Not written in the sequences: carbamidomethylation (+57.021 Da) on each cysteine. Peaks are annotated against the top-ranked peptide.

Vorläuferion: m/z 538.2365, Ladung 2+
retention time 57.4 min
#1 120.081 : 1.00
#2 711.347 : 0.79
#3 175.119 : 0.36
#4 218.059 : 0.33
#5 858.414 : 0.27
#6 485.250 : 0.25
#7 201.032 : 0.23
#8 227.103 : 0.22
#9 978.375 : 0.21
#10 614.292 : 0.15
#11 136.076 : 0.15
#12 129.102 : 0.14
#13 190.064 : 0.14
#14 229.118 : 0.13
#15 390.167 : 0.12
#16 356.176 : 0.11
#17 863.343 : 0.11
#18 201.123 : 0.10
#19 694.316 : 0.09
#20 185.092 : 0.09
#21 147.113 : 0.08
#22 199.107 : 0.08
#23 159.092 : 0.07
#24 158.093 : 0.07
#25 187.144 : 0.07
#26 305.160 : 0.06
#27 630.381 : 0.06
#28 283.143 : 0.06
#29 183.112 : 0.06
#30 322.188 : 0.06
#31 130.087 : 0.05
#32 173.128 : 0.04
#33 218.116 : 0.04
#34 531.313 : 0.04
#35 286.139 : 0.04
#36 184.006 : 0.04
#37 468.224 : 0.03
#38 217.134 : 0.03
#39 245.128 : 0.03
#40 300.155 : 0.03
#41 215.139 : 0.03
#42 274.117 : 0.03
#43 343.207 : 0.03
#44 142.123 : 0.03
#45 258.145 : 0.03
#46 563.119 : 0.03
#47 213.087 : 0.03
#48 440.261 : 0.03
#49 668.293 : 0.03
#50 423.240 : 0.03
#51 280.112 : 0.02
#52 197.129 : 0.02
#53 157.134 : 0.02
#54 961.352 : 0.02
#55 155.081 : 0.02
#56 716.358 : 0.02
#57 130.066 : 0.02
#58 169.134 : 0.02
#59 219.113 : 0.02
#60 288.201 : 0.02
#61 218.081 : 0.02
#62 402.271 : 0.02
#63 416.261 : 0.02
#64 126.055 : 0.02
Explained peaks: y1 = 175.12 | y2 = 322.19 | y3 = 485.25 | y4 = 614.29 | y5 = 711.35 | y5 2+ = 356.18 | y6 = 858.41 | b2 = 218.06 | y1-NH3 = 158.09 | y2-NH3 = 305.16 | y3-NH3 = 468.22 | y5-NH3 = 694.32 | a2 = 190.06 | internal-PE-CO = 199.11 | internal-FP-CO = 217.13 | internal-PE = 227.10 | internal-FP = 245.13 | internal-PEY = 390.17 | immonium F = 120.08 | immonium Y = 136.08
Putative IDs:
1. GCFPEYFR: firm
Mass error: -0.8 ppm
Protein match: Mucin-2 (Fcgbpl1, E9PVG8)
Protein positions: 439-446
Species: Mus musculus
Stretches of unproven order: G1-C2

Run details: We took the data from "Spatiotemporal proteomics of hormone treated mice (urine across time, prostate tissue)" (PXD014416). Source organism: Mus musculus. Recorded for this sample: material: prostate; treatment: untreated; time: 8 weeks. The enzyme used for digestion was trypsin. Spectra from Q Exactive, fragmentation method HCD.